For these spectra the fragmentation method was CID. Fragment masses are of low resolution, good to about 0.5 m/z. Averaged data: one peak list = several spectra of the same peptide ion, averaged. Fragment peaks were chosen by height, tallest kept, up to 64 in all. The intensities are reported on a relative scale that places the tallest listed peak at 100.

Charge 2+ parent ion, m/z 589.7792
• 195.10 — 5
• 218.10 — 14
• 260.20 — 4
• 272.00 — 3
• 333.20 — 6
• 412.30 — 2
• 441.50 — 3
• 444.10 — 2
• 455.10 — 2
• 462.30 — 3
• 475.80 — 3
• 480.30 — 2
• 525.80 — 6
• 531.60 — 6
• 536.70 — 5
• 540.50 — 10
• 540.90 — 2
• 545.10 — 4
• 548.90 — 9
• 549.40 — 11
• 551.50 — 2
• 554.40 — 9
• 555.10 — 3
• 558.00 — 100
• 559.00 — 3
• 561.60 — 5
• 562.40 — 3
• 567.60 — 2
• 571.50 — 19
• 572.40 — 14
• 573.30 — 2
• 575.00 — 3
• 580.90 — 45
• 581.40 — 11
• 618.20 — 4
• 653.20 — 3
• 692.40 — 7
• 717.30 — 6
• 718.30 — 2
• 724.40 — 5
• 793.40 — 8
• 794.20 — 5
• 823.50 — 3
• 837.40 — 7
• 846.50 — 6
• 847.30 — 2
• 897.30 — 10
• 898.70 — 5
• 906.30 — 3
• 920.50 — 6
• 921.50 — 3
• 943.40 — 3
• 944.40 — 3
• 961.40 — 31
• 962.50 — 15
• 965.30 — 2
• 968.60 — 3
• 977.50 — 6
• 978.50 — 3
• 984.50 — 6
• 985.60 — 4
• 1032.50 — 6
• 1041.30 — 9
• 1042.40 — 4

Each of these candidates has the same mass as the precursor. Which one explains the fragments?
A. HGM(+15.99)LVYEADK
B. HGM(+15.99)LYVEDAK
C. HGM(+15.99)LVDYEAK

Choice B, HGM(+15.99)LYVEDAK.

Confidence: very high
Peak identities:
y2: 218.10
y3: 333.20
y4: 462.30
y6: 724.40
y7: 837.40
y8: 984.50
y9: 1041.30
b2: 195.10
b4: 455.10
b5: 618.20
b6: 717.30
b7: 846.50
b8: 961.40
b9: 1032.50
b8-H2O: 943.40
prec-H2O++: 580.90
b6 13C: 718.30
b8-H2O 13C: 944.40
b8 13C: 962.50
y8 13C: 985.60
y9 13C: 1042.40